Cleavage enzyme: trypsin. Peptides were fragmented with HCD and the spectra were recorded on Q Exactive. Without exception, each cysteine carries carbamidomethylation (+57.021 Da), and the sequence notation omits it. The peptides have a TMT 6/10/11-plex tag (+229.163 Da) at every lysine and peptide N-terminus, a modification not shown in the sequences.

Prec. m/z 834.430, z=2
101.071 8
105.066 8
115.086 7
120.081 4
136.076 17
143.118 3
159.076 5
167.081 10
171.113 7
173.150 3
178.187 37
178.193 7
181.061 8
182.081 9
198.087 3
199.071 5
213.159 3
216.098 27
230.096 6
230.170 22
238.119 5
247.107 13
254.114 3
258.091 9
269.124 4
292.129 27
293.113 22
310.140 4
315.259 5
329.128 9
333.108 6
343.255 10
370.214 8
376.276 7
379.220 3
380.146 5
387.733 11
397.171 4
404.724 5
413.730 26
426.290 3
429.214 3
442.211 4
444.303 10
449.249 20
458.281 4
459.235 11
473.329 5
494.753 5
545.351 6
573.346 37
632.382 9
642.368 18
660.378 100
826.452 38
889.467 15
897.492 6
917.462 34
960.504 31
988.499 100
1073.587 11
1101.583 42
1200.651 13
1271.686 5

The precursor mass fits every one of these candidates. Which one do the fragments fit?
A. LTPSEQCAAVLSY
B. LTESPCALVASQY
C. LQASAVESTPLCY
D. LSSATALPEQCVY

Choice B (LTESPCALVASQY). Matched b and y ion counts: 3 for A, 12 for B, 2 for C and 2 for D.

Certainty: 99%
Fragment ions: Q immonium (101.071), Y immonium (136.076), internal-VA-CO (143.118), internal-AS (159.076), internal-VA (171.113), y1 (182.081), internal-SQ-H2O (198.087), internal-LV (213.159), internal-SQ (216.098), internal-PC-CO (230.096), tag ion (230.170), internal-PC (258.091), y2-H2O (292.129), y2-NH3 (293.113), y2 (310.140), a1 (315.259), internal-PCA (329.128), b1 (343.255), y3-NH3 (380.146), y3 (397.171), b2-H2O (426.290), internal-PCAL (442.211), b2 (444.303), a3 (545.351), b3 (573.346), a4 (632.382), b4-H2O (642.368), b4 (660.378), a6 (889.467), b6 (917.462), a7 (960.504), b7 (988.499), a8 (1073.587), b8 (1101.583), b9 (1200.651), b10 (1271.686)